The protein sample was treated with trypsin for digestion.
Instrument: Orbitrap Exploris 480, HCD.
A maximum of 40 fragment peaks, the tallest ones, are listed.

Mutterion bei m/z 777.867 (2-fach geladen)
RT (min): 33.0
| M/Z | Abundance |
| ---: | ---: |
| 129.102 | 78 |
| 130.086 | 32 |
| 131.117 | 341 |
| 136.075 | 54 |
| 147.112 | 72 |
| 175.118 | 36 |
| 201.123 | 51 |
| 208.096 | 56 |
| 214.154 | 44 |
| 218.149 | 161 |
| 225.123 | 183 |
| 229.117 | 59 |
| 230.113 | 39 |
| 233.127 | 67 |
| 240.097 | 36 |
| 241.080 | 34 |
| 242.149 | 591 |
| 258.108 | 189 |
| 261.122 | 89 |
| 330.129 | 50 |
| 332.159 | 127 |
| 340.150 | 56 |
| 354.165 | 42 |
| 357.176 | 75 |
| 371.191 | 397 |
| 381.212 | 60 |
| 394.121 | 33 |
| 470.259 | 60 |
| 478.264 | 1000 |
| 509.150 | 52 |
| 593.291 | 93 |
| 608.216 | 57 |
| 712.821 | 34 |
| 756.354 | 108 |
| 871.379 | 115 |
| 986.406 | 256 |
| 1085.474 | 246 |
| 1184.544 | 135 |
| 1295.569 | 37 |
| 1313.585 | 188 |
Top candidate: IQEVVDDYDPYAK [99%]
Molecular formula: C70H103N15O25
Calculated monoisotopic mass: 1553.7250 Da
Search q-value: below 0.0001
Precursor neutral mass: 1553.719 Da
Order taken from the database: I1-Q2
Fragment assignments: y1-H2O 129.102, y1-NH3 130.086, imm. Y 136.075, y1 147.112, y2-NH3 201.123, a2 214.154, y2 218.149, b2-NH3 225.123, internal EV 229.117, internal QE-CO 230.113, internal PY-CO 233.127, internal QE-H2O 240.097, b2 242.149, internal QE 258.108, internal PY 261.122, internal VDD 330.129, internal PYA 332.159, b3-NH3 354.165, internal QEV 357.176, b3 371.191, y3 381.212, internal DDY 394.121, b4 470.259, y4 478.264, internal DDYD 509.150, y5 593.291, y6 756.354, y7 871.379, y8 986.406, y9 1085.474, y10 1184.544, y11-H2O 1295.569, y11 1313.585